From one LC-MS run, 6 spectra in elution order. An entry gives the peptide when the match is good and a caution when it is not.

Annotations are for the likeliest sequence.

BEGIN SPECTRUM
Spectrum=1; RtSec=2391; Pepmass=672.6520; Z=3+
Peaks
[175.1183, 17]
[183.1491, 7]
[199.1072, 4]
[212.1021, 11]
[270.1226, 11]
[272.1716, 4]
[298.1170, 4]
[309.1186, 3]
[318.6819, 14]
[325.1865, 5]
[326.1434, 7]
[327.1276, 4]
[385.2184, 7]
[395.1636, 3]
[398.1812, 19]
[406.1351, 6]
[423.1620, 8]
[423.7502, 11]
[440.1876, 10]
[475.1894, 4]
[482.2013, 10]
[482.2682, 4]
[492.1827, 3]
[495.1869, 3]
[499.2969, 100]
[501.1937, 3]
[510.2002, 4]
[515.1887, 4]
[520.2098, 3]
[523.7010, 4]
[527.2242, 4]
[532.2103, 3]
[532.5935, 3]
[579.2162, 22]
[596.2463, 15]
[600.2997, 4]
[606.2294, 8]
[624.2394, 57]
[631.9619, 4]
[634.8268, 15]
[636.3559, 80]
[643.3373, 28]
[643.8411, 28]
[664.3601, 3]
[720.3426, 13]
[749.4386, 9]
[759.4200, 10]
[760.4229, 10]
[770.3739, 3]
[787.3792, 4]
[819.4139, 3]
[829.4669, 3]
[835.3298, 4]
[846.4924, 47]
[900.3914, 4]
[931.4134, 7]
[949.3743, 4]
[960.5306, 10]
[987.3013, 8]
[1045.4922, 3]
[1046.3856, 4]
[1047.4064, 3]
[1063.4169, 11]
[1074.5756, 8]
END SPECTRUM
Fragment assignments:
175.1183: y1
499.2969: y4
636.3559: y5
318.6819: y5^2+
749.4386: y6
846.4924: y7
423.7502: y7^2+
960.5306: y8
1074.5756: y9
643.3373: y11^2+
385.2184: y3-NH3
482.2682: y4-NH3
829.4669: y7-NH3
634.8268: y11-NH3^2+
212.1021: int NP
325.1865: int NPI
326.1434: int NPN
440.1876: int NPNN
643.8411: y11^2+ iso1
Rank 1: [Acetyl]-QWMENPNNNPIHPNLR (confidence 99%)
Molecular formula: C87H130N28O26S; Precursor mass error: -4.5 ppm; Protein match: Aminopeptidase N (ANPEP, P15144); Protein positions: 778-793; Measured neutral mass: 2014.934 Da

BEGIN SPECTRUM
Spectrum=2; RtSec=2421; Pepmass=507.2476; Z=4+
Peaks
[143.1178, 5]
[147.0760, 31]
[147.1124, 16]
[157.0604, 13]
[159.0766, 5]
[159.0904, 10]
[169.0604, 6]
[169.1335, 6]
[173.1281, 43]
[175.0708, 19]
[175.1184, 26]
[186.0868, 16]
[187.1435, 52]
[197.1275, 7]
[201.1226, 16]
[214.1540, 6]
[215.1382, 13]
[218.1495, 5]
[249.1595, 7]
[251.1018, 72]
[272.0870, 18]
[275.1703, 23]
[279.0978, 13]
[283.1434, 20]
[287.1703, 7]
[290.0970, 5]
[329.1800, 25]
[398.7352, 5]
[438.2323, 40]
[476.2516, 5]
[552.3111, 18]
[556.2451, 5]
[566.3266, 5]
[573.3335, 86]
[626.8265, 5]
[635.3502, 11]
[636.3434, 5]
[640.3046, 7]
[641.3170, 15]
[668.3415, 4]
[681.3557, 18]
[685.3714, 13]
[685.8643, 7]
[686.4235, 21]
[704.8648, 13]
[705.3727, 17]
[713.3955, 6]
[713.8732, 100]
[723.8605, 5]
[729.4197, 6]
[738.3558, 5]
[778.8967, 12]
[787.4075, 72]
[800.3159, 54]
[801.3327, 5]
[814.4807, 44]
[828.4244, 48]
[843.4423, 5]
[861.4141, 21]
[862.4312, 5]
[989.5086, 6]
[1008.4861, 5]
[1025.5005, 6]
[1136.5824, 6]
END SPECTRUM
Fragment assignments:
147.1124: y1
218.1495: y2
275.1703: y3
438.2323: y4
566.3266: y5
713.3955: y6
713.8732: y13^2+
476.2516: y13^3+
787.4075: y14^2+
175.0708: b2
290.0970: b3
201.1226: y2-NH3
704.8648: y13-H2O^2+
778.8967: y14-NH3^2+
157.0604: b2-H2O
272.0870: b3-H2O
147.0760: a2
705.3727: y13-H2O^2+ iso1
Rank 1: SSDYFGNGRVTEFKYGAK (confidence 99%)
Molecular formula: C91H132N24O29; Precursor mass error: +1.0 ppm; Measured neutral mass: 2024.961 Da

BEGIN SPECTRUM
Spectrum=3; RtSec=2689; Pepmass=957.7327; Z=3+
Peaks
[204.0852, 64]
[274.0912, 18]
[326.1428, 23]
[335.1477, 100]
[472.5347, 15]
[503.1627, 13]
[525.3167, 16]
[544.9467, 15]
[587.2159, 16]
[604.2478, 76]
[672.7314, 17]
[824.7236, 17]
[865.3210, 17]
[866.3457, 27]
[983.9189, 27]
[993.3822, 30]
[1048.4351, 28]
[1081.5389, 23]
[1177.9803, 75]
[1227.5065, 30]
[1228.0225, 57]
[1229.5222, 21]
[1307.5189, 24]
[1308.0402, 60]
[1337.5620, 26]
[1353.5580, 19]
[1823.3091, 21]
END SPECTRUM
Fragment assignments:
335.1477: y2
604.2478: y5
865.3210: y7
993.3822: y8
983.9189: y17^2+
1048.4351: y18^2+
1177.9803: y20^2+
1227.5065: y21^2+
1307.5189: y22^2+
587.2159: y5-NH3
Rank 1: AGQC[Carbamidomethyl]VC[Carbamidomethyl]VEGFRGPDC[Carbamidomethyl]AIQTC[Carbamidomethyl]PGDC[Carbamidomethyl]R isolated at M+1 (confidence 80%) or AGQ[Deamidated]C[Carbamidomethyl]VC[Carbamidomethyl]VEGFRGPDC[Carbamidomethyl]AIQTC[Carbamidomethyl]PGDC[Carbamidomethyl]R (confidence 10%)
Deamidation and a 13C precursor both add about 1 Da.
Protein match: Tenascin-X (TNXB, P22105); Protein positions: 700-724; Measured neutral mass: 2870.176 Da (M+1 peak)

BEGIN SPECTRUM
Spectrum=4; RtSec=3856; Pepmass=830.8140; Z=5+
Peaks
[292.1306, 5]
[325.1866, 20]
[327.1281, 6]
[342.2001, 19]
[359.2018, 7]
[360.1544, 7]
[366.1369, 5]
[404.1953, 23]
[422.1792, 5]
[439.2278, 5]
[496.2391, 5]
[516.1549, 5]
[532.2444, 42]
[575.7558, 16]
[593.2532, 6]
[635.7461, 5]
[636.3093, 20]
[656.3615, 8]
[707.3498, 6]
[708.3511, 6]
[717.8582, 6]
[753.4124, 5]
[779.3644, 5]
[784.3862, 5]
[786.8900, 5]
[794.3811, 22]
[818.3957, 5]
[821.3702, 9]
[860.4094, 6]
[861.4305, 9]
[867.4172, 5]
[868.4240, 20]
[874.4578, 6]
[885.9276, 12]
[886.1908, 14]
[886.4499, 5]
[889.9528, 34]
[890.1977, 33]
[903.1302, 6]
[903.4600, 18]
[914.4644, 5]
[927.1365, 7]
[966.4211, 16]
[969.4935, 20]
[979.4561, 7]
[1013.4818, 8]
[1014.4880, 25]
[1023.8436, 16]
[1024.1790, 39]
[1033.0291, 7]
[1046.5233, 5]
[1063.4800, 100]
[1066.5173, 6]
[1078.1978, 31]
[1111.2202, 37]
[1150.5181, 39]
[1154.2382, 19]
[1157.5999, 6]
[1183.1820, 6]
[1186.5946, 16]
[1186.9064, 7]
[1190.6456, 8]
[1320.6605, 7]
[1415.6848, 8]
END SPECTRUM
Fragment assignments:
404.1953: y3
717.8582: y12^2+
784.3862: y20^3+
903.1302: y23^3+
969.4935: y25^3+
1023.8436: y26^3+
1078.1978: y27^3+
1111.2202: y28^3+
593.2532: b5
360.1544: b3-H2O
325.1866: int PQV
439.2278: int NPQV
779.3644: int PQVYYQ
903.4600: y23^3+ iso1
1024.1790: y26^3+ iso1
Rank 1: FTETNPQVYYQASLRPYGVTVYHSLRQPYATNPC[Carbamidomethyl]K isolated at M+1 (confidence 45%) or FTETNPQVYYQASLRPYGVTVYHSLRQPYATN[Deamidated]PC[Carbamidomethyl]K (confidence 25%) or FTETNPQVYYQASLRPYGVTVYHSLRQ[Deamidated]PYATNPC[Carbamidomethyl]K (confidence 20%)
Protein match: Low-density lipoprotein receptor-related protein 2 (LRP2, P98164); Protein positions: 630-664; Measured neutral mass: 4149.034 Da (M+1 peak)

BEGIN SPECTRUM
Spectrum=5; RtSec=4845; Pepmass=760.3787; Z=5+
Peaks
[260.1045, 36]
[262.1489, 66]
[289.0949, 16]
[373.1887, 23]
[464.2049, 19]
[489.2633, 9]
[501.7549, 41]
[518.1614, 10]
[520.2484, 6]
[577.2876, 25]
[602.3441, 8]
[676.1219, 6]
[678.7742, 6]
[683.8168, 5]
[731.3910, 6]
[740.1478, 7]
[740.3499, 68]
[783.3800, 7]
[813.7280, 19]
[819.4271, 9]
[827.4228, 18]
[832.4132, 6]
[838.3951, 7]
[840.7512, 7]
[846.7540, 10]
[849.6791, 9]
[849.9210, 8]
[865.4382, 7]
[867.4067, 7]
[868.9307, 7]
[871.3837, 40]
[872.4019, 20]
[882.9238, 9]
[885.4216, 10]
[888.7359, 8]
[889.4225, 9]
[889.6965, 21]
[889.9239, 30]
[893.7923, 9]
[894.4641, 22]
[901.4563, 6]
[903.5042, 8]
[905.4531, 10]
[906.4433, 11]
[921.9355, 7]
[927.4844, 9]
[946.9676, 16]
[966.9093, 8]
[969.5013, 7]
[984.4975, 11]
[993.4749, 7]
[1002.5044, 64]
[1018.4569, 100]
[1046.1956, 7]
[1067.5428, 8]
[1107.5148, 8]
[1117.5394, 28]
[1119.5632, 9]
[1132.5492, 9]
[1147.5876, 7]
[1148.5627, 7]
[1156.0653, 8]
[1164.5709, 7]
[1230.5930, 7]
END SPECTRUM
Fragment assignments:
262.1489: y2
464.2049: y4
577.2876: y5
740.3499: y6
871.3837: y7
1018.4569: y8
1117.5394: y9
882.9238: y15^2+
946.9676: y16^2+
1067.5428: y18^2+
893.7923: y23^3+
969.5013: y25^3+
289.0949: int C[Carbamidomethyl]GA
Rank 1: LEC[Carbamidomethyl]GANDMKVSLGKC[Carbamidomethyl]QLKSLGFDKVFMYLSDSR isolated at M+1 (confidence 90%)
Molecular formula: C164H266N44O51S4; Protein match: Uromodulin (UMOD, P07911); Protein positions: 333-365; Measured neutral mass: 3796.857 Da (M+1 peak)

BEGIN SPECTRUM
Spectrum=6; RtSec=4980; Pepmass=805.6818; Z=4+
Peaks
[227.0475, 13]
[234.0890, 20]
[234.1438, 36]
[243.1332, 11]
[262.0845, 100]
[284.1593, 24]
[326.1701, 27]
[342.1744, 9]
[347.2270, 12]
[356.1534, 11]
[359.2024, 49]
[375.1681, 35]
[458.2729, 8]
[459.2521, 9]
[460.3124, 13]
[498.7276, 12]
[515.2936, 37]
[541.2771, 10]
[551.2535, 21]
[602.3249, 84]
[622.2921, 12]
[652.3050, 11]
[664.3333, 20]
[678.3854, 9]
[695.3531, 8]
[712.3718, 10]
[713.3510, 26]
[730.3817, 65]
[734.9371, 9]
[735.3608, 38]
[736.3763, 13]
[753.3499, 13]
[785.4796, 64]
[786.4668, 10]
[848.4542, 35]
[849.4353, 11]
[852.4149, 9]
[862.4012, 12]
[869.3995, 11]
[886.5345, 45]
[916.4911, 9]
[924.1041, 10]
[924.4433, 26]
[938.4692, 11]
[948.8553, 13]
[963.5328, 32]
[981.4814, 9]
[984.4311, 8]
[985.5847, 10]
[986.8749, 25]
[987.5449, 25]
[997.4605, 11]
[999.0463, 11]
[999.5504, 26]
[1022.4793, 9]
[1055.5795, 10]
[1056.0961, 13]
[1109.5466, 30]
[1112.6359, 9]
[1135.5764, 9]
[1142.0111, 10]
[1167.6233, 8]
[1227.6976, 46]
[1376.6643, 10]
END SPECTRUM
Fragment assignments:
234.1438: y2
347.2270: y3
460.3124: y4
785.4796: y7
886.5345: y8
985.5847: y9
1227.6976: y11
678.3854: y12^2+
734.9371: y13^2+
963.5328: y18^2+
999.0463: y19^2+
1055.5795: y20^2+
948.8553: y27^3+
262.0845: b2
375.1681: b3
498.7276: b9^2+
1109.5466: b10
541.2771: b5-H2O
695.3531: b14-H2O^2+
234.0890: a2
326.1701: int PLD
342.1744: int NQV
999.5504: y19^2+ iso1
Rank 1: TC[Carbamidomethyl]LALDGHQLLAGGEVDLKNQVTPLDILSK isolated at M+1 (confidence 90%)
Molecular formula: C140H236N38O46S; Protein match: Pro-epidermal growth factor (EGF, P01133); Protein positions: 779-808; Measured neutral mass: 3218.698 Da (M+1 peak)

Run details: The origin of the sample is Homo sapiens. Urine samples processed on a 96-well MStern blot plate were analysed by proteomics to discover urinary biomarkers of ovarian cyst. The sample was digested using trypsin. Fragmented using HCD.